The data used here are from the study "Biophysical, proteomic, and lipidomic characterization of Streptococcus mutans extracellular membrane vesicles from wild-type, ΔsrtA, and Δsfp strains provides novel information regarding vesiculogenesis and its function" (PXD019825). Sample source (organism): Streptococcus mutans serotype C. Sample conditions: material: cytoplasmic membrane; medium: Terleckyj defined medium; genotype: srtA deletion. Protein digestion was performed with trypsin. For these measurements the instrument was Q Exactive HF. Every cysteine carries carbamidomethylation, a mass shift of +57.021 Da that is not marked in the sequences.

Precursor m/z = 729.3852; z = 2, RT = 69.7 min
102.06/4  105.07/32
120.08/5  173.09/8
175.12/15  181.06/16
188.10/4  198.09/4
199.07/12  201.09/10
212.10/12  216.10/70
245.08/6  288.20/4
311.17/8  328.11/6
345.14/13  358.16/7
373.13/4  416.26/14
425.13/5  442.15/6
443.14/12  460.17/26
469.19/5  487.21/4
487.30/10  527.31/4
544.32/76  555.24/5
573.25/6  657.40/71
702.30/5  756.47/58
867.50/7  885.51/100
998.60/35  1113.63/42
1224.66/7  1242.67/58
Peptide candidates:
1. SQEDIEVLGAGALR, 0.99
Chemical formula: C61H104N18O23
Mass error: +2.5 ppm
Matched intensity: 87%
Bonds covered: 11 of 13
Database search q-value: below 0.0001
From protein: Probable nitronate monooxygenase (fabK, A0AAX1K2D7)
Residues whose order the peaks leave open: S1-Q2, G11-A12
What each peak is:
- y9, 885.51
- y6, 544.32
- y7, 657.40
- b2, 216.10
- y12, 1242.67
- y8, 756.47
- y11, 1113.63
- y10, 998.60
- b4, 460.17
- y1, 175.12
- y4, 416.26
- b3, 345.14
- b2-NH3, 199.07
- b4-NH3, 443.14
- y5, 487.30
- y12-H2O, 1224.66
- y9-H2O, 867.50
- internal EDI, 358.16
- b4-H2O, 442.15
- b3-NH3, 328.11
- b5, 573.25
- internal ED, 245.08
- b5-H2O, 555.24
- b6, 702.30
- internal QED, 373.13
- b2-H2O, 198.09
- a2, 188.10
- Imm-E, 102.06
- internal EDIE, 487.21
- y2, 288.20